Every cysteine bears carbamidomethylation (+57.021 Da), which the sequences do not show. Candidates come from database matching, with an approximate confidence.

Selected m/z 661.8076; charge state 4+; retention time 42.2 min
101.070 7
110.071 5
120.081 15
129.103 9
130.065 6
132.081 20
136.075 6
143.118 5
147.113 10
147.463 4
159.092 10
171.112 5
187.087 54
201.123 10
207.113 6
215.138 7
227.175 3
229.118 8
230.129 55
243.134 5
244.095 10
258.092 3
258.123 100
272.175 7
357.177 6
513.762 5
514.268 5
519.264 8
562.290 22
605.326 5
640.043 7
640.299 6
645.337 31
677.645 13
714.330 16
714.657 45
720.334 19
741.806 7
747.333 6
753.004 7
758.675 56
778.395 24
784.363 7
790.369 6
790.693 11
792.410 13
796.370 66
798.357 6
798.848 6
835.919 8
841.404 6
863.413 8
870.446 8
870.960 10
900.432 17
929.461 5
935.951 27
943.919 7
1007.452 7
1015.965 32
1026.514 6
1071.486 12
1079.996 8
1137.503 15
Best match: AWLDQCAEDFREPPHFPCLQK
Confidence: near certain
Next best: none in contention
Modified residues: only the fixed ones; Elemental formula: C118H170N32O34S2; Calculated mass: 2643.1999 Da; Precursor error: +0.5 ppm; Explained intensity: 69%; Cleavages seen: 15 of 20; Neutral mass: 2643.201 Da
Fragment annotation:
258.123 → b2
796.370 → y19³⁺
758.675 → y18³⁺
230.129 → a2
1015.965 → y16²⁺
645.337 → y5
935.951 → y15²⁺
778.395 → y12²⁺
562.290 → y9²⁺
720.334 → y17³⁺
900.432 → y14²⁺
1137.503 → y18²⁺
120.081 → imm. F
792.410 → y6
677.645 → y16³⁺
1071.486 → y17-NH3²⁺
790.693 → b19³⁺
201.123 → LD-CO internal
147.113 → y1
244.095 → DQ internal
159.092 → imm. W
129.103 → y1-H2O
1079.996 → y17²⁺
835.919 → y13²⁺
229.118 → LD internal
519.264 → y12³⁺
1007.452 → y16-NH3²⁺
101.070 → imm. Q
357.177 → LDQ internal
1026.514 → y8
514.268 → y8²⁺ M+1
110.071 → imm. H
929.461 → y7
513.762 → y8²⁺
258.092 → PC internal

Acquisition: Experimental condition: run type: standard; material: synthetic tryptic peptide pool. The peptide ions were fragmented by HCD; the mass spectrometer was Orbitrap Fusion ETD. These are synthetic peptides, not a digest.